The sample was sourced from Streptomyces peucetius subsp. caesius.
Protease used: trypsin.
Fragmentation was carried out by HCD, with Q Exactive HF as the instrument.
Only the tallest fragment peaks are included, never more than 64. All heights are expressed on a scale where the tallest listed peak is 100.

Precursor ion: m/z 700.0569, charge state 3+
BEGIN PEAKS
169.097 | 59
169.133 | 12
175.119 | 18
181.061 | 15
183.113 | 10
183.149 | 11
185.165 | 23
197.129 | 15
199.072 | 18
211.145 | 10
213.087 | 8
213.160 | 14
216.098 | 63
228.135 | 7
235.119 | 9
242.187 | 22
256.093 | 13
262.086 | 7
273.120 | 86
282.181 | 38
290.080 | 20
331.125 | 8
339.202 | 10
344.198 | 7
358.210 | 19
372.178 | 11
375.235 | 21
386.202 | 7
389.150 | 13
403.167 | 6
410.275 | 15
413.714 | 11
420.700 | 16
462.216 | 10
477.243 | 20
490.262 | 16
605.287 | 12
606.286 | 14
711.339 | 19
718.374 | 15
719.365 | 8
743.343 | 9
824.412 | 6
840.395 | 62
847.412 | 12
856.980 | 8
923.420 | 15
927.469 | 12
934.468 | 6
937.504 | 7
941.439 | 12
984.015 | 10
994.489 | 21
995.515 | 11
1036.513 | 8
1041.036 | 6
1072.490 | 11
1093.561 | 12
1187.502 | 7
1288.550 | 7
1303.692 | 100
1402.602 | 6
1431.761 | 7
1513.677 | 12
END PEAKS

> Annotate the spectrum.
169.10 = internal PA, 175.12 = y(1), 183.15 = internal LP-CO, 185.17 = internal IV-CO, 199.07 = b(2)-NH3, 211.15 = internal LP, 213.16 = internal IV, 216.10 = b(2), 242.19 = internal LK, 256.09 = b(3)-NH3, 273.12 = b(3), 282.18 = internal LPA, 339.20 = internal GLPA, 358.21 = y(3)-NH3, 375.24 = y(3), 386.20 = b(4), 410.28 = internal PALK, 490.26 = y(4), 605.29 = y(5), 718.37 = y(6), 847.41 = y(7), 856.98 = y(15)++, 994.49 = y(8), 1093.56 = y(9), 1303.69 = y(11)

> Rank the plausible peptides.
SQGLPALKPIVFELDDSLR
Reliability: 0.99
Alternatives: nothing close

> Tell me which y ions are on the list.
y1, y3, y4, y5, y6, y7, y8, y9, y11 and y15.

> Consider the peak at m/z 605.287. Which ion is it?
You are looking at y(5) at m/z 605.287, which corresponds to the last 5 residues (DDSLR), charge 1+.